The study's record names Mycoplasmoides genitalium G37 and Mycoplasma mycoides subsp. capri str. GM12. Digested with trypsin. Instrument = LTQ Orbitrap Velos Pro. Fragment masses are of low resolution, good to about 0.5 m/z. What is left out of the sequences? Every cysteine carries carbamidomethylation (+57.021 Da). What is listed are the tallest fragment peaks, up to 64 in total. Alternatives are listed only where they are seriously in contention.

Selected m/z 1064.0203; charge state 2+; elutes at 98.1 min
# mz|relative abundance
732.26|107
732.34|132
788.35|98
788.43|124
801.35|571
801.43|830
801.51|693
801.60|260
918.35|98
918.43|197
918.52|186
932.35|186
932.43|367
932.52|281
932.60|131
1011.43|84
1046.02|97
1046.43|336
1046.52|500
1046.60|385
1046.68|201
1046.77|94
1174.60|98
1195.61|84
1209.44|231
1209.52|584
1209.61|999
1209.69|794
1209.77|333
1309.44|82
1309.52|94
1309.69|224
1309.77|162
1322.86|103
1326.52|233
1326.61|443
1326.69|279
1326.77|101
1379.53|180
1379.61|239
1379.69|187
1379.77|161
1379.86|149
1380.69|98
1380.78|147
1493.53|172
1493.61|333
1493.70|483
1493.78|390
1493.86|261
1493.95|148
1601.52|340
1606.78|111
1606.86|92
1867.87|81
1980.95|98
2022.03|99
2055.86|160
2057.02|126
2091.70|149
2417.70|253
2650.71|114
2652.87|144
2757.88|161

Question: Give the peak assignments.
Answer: y10 at 1209.61, y7 at 801.43, y9 at 1046.52, y13 at 1493.70, b11 at 1326.61, y8 at 932.43, y12 at 1379.61, b11-NH3 at 1309.69, b8 at 918.43, b7-NH3 at 788.43, y14 at 1606.78, y11 at 1322.86, b17 at 1980.95, b10 at 1195.61, b16 at 1867.87

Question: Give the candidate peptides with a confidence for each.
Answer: IEDYINGLYNMPSEDLLK
Chance of being right: 99%
Other candidates: none in contention

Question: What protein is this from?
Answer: Phosphoglucomutase/phosphomannomutase, C-terminal domain protein (TS59_0910, A0AAE2EHG0, Mycoplasma mycoides), residues 490 to 507.

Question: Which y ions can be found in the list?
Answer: y7, y8, y9, y10, y11, y12, y13 and y14.